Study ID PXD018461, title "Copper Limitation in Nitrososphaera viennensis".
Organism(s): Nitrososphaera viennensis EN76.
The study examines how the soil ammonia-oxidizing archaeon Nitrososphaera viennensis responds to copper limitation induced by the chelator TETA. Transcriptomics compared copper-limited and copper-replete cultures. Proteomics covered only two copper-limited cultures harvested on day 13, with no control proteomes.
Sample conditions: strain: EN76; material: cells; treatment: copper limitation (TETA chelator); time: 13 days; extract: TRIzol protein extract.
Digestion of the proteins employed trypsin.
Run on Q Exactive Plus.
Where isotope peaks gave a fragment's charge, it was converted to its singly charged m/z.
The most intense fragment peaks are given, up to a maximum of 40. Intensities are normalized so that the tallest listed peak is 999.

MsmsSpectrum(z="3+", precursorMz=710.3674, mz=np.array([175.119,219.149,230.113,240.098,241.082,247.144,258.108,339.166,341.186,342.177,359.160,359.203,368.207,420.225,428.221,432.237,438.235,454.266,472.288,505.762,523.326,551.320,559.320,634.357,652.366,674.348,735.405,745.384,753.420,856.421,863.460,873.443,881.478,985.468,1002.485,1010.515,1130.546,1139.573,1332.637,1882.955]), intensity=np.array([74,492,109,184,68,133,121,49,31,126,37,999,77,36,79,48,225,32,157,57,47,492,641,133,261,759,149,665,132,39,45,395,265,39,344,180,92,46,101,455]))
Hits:
1) FVPPGSVITTQEQADSLPSR	99%
Modifications: none
Formula: C93H149N25O32
Monoisotopic mass: 2128.0800 Da
Error: +0.2 ppm
Backbone bonds with an ion: 11 of 19
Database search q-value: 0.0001
Organism: Nitrososphaera viennensis
Ions assigned: 175.12 = y1+, 219.15 = a2+, 230.11 = TQ internal, 240.10 = QE-H2O internal, 247.14 = b2+, 258.11 = QE internal, 339.17 = PPGS internal, 342.18 = y3-NH3+, 359.20 = y3+, 428.22 = y8-H2O++, 438.24 = PPGSV internal, 454.27 = PGSVI internal, 472.29 = y4+, 551.32 = PPGSVI internal, 559.32 = y5+, 674.35 = y6+, 745.38 = y7+, 856.42 = y8-NH3+, 873.44 = y8+, 1002.49 = y9+, 1130.55 = y10+, 1332.64 = y12+, 1882.96 = y18+